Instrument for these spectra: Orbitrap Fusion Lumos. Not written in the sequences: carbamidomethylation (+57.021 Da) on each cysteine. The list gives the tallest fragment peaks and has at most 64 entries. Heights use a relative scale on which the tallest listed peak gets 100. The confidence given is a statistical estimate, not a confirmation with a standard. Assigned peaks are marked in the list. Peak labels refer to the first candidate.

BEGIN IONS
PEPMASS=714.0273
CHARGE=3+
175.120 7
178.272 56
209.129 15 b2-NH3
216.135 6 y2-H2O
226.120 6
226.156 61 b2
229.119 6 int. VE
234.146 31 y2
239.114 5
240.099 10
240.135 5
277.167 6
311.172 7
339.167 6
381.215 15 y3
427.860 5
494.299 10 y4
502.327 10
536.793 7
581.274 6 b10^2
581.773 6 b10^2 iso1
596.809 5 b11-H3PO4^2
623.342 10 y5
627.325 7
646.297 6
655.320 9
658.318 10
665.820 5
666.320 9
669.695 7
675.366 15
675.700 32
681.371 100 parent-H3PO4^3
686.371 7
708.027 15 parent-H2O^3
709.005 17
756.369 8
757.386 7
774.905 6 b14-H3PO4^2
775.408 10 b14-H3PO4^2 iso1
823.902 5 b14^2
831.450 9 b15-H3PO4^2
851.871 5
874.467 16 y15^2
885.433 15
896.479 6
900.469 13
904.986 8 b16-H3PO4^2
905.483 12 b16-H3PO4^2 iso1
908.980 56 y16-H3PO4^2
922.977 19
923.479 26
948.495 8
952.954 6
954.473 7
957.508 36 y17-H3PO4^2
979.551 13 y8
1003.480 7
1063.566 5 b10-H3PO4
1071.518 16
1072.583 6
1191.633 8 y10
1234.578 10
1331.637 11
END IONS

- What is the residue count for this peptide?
  Length: 18 residues.

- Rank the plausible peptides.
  {"KPS(ph)ASERLPDEKVELFSK": 0.90, "KPSAS(ph)ERLPDEKVELFSK": 0.10}
The peaks do not settle the modification site.

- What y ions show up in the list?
  y2, y3, y4, y5, y8, y10 and y15.

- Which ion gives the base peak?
  The annotation at m/z 681.371 is parent-H3PO4^3, which stands for the whole peptide after loss of phosphoric acid.

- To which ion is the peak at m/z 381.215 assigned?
  For m/z 381.215, the assignment is y3: the last 3 residues (FSK), charge 1+.

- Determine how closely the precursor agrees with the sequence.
  The m/z should be 714.0277 in theory, so the error is -0.6 ppm.